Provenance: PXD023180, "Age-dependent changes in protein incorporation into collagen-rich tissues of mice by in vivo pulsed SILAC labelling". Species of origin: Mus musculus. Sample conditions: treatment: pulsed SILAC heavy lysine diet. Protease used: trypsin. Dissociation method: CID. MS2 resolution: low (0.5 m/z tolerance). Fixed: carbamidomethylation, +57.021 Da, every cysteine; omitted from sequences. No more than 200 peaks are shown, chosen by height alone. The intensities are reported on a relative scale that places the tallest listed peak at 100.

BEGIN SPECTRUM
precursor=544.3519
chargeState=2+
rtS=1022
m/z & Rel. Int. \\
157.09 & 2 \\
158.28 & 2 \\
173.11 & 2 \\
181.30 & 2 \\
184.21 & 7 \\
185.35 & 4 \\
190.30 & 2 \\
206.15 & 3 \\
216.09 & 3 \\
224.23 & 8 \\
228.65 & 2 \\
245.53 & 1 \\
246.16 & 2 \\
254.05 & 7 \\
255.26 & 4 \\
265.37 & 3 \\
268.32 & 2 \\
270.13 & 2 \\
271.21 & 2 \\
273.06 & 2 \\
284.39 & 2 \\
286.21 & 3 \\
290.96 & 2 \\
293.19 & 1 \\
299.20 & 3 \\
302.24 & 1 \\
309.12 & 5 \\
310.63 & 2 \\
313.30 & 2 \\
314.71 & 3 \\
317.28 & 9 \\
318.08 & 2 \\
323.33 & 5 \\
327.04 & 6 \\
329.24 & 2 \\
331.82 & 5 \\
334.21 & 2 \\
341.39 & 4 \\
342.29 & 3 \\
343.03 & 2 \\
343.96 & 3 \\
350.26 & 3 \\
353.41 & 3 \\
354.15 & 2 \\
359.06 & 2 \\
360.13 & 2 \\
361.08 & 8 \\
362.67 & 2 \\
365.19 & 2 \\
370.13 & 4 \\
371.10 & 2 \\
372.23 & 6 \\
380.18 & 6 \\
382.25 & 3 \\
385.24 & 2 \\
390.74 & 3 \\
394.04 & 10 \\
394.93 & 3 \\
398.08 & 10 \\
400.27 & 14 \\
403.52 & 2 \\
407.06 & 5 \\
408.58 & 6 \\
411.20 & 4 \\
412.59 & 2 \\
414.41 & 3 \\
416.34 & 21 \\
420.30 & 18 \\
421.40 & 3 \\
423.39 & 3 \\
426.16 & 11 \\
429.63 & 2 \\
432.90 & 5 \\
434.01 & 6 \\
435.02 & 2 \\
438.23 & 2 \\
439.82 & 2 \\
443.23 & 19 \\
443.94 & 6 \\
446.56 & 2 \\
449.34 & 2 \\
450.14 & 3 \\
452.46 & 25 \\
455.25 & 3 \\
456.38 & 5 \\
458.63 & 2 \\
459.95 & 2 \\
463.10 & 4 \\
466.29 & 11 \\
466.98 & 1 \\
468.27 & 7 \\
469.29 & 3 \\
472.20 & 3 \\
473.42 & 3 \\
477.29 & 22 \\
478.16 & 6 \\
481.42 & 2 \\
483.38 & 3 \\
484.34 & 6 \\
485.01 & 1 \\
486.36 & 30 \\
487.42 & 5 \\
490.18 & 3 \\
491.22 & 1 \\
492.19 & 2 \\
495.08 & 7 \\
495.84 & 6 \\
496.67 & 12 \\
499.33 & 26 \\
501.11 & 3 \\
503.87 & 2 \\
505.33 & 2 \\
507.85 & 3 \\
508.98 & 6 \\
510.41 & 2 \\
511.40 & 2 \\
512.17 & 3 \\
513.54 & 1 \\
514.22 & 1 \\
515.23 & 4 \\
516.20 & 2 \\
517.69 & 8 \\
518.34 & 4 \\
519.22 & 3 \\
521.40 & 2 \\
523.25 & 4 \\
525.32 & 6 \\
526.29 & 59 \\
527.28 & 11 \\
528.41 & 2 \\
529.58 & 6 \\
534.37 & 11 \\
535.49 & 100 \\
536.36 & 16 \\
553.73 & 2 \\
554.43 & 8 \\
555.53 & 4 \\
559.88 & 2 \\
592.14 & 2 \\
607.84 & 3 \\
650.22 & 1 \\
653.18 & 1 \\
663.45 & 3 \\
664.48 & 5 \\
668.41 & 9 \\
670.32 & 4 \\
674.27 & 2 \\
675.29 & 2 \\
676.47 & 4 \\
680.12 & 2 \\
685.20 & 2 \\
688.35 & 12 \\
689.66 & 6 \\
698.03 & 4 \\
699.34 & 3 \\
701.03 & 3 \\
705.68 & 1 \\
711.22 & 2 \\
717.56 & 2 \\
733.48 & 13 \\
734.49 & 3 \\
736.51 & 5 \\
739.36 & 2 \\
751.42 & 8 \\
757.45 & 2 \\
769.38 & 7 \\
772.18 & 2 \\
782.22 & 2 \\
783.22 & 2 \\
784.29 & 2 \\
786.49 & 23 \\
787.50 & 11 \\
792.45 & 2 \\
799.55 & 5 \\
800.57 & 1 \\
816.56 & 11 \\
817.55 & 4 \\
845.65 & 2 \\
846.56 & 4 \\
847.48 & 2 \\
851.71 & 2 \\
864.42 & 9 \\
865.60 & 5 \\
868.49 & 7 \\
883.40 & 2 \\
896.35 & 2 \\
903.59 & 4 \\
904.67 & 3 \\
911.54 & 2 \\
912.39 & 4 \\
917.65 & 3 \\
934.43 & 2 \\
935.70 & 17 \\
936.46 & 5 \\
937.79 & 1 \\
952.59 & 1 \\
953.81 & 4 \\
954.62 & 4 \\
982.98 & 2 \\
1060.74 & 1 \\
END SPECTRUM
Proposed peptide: SPSQK(+6.02)K(+6.02)PVAK(+6.02) (99%)
Calculated monoisotopic mass: 1086.6895 Da
Error: -0.3 ppm
Intensity explained: 26%
Protein: Core histone macro-H2A.1 (Macroh2a1, Q9QZQ8)
Order not shown by the fragments: S1-P2
Explained peaks: y2 (224.23) | y3 (323.33) | y4 (420.30) | y5 (554.43) | y6 (688.35) | y7 (816.56) | y8 (903.59) | y8^2 (452.46) | b4 (400.27) | b5 (534.37) | b6 (668.41) | b8 (864.42) | b9 (935.70) | b4-H2O (382.25) | b8-H2O (846.56) | a4 (372.23) | prec-H2O^2 (535.49) | y4 isotope (421.40) | y5 isotope (555.53) | y7 isotope (817.55) | b8 isotope (865.60) | y8 isotope (904.67)